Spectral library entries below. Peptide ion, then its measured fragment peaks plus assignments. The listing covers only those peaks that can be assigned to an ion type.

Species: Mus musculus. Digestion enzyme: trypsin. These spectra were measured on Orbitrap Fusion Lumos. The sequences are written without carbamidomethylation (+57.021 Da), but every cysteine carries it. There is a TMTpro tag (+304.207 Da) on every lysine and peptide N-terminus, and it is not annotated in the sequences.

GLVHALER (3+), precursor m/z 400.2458
  110.071,100 (immonium H)
  112.087,3 (immonium R-NH3)
  157.133,9 (internal AL-CO)
  158.092,7 (y1-NH3)
  175.119,43 (y1)
  181.108,9 (internal HA-CO)
  185.128,8 (internal AL)
  209.103,20 (internal HA)
  209.140,2 (internal VH-CO)
  215.139,4 (internal LE-CO)
  237.134,5 (internal VH)
  243.134,4 (internal LE)
  287.135,11 (y2-NH3)
  304.162,6 (y2)
  305.214,8 (cleaved tag)
  308.171,4 (internal VHA)
  322.187,5 (internal HAL)
  334.241,4 (a1)
  362.236,73 (b1)
  417.246,21 (y3)
  447.325,40 (a2)
  451.230,4 (internal HALE)
  471.256,5 (y4-NH3)
  475.320,82 (b2)
  488.283,76 (y4)
  546.393,12 (a3)
  574.388,36 (b3)
  608.315,5 (y5-NH3)
  625.341,52 (y5)
  711.447,6 (b4)
  724.410,11 (y6)
  837.493,3 (y7)
Probability correct: 0.99

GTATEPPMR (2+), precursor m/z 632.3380
  112.087,2 (immonium R-NH3)
  158.092,3 (y1-NH3)
  175.119,22 (y1)
  201.105,3 (internal PM-CO)
  229.100,4 (internal PM)
  289.131,3 (y2-NH3)
  305.214,6 (cleaved tag)
  326.153,3 (internal PPM)
  362.236,4 (b1)
  386.185,13 (y3-NH3)
  403.212,4 (y3)
  463.283,5 (b2)
  482.254,4 (y4-H2O)
  483.238,36 (y4-NH3)
  500.265,100 (y4)
  506.325,2 (a3)
  534.320,6 (b3)
  617.357,5 (b4-H2O)
  629.307,2 (y5)
  635.368,10 (b4)
  730.355,2 (y6)
  736.415,5 (a5)
  746.400,4 (b5-H2O)
  764.410,20 (b5)
  801.391,3 (y7)
  902.438,2 (y8)
Probability correct: 0.99

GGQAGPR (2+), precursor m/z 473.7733
  112.087,18 (immonium R-NH3)
  158.092,20 (y1-NH3)
  175.119,78 (y1)
  255.145,100 (y2-NH3)
  272.172,27 (y2)
  305.214,16 (cleaved tag)
  312.166,70 (y3-NH3)
  329.193,27 (y3)
  362.235,12 (b1)
  383.203,28 (y4-NH3)
  400.230,22 (y4)
  419.257,22 (b2)
  519.320,23 (a3)
  528.286,8 (y5)
  547.315,96 (b3)
  618.352,27 (b4)
  675.373,27 (b5)
Probability correct: 0.99